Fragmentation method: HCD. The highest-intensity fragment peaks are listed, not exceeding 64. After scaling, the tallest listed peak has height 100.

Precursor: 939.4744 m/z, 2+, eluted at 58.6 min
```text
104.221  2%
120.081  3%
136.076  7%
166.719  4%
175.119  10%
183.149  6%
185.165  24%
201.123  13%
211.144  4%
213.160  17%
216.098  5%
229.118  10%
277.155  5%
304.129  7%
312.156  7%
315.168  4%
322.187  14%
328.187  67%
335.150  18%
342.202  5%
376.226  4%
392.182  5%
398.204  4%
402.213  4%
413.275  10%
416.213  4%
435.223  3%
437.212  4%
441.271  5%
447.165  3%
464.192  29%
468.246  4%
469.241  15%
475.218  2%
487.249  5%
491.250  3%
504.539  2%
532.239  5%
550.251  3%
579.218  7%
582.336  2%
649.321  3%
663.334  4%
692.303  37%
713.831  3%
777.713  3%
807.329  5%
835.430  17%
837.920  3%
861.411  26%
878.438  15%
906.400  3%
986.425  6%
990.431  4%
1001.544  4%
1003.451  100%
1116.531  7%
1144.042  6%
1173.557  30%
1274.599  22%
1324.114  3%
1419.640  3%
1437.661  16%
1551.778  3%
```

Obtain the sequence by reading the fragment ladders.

In neutral form, the 2+ precursor at m/z 939.4744 has a mass of 1876.934 Da.

y fragments, read from the C-terminus, starting with one water and one proton (19.018):
y1 175.119: +156.101 = R
y2 335.150: +160.031 = C(+57.02)
y3 464.192: +129.042 = E
y4 579.218: +115.026 = D
y5 692.303: +113.085 = L/I
y6 807.329: +115.026 = D
y7 906.400: +99.071 = V
y8 1003.451: +97.051 = P
y9 1116.531: +113.080 = L/I
y10 1173.557: +57.026 = G
y11 1274.599: +101.042 = T
y12 1437.661: +163.062 = Y
How far from the last y ion to MH+? 440.28 = a gap (residues unknown)

b series read N-terminus first; origin at a proton (1.007):
b2 213.160: +212.153 = a gap that may be L/I + V (this step gives no order)
b3 328.187: +115.027 = D
b4 441.271: +113.084 = L/I

So far the sequence reads <212.153>DLYTGLPVDLDEC[Carbamidomethyl]R, with masses in place of the unread parts. Each L may be isoleucine.

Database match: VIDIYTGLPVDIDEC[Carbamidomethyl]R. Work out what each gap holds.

212.153 Da is VI, whose residues add up to 212.152.
Calculated mass 1876.924 Da; observed 1876.934 Da.

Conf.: 0.99
Annotated peaks: imm. Y at 136.076, y1 at 175.119, internal-LP-CO at 183.149, a2 at 185.165, internal-ID-CO at 201.123, internal-LP at 211.144, b2 at 213.160, internal-ID at 229.118, internal-IY at 277.155, internal-PVD at 312.156, b3 at 328.187, y2 at 335.150, internal-IDI at 342.202, internal-DIY at 392.182, a4 at 413.275, internal-IYTG at 435.223, b4 at 441.271, y3-NH3 at 447.165, y3 at 464.192, y4 at 579.218, y5 at 692.303, y6 at 807.329, y7 at 906.400, y8-NH3 at 986.425, y8 at 1003.451, y9 at 1116.531, y10 at 1173.557, y11 at 1274.599, y12 at 1437.661